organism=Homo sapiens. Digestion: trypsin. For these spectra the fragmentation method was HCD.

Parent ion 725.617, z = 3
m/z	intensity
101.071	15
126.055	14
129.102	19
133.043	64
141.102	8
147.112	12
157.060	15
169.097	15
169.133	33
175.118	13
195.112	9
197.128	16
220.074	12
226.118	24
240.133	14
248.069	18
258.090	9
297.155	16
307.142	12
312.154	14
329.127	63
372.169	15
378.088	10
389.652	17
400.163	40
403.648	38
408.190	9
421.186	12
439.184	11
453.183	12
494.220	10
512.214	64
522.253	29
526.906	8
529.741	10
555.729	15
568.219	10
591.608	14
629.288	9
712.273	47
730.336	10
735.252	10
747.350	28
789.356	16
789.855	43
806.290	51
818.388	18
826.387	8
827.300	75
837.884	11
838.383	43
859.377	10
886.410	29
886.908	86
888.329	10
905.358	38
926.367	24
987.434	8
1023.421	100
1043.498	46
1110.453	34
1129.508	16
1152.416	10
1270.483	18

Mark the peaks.
147.112 → y1 +K
307.142 → y2 +C(+57.02)
408.190 → y3 +T
568.219 → y4 +C(+57.02)
712.273 → y6 +GS
827.300 → y7 +D
926.367 → y8 +V
1023.421 → y9 +P
512.214 → y9(2+)
1110.453 → y10 +S
555.729 → y10(2+)
1270.483 → y11 +C(+57.02)
378.088 → b3 +C(+57.02)GC(+57.02)
735.252 → b6 +KND
806.290 → b7 +A
403.648 → b7(2+)
905.358 → b8 +V
453.183 → b8(2+)
1152.416 → b10 +C(+57.02)S
129.102 → y1-H2O
888.329 → b8-NH3
133.043 → a1
169.133 → internal PV-CO
197.128 → internal PV
220.074 → internal C(+57.02)S-CO
248.069 → internal C(+57.02)S
312.154 → internal PVD

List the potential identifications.
C(+57.02)GC(+57.02)KNDAVC(+57.02)SPVDGSC(+57.02)TC(+57.02)K
Match probability: 0.99

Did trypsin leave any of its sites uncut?
n = 1; after K4.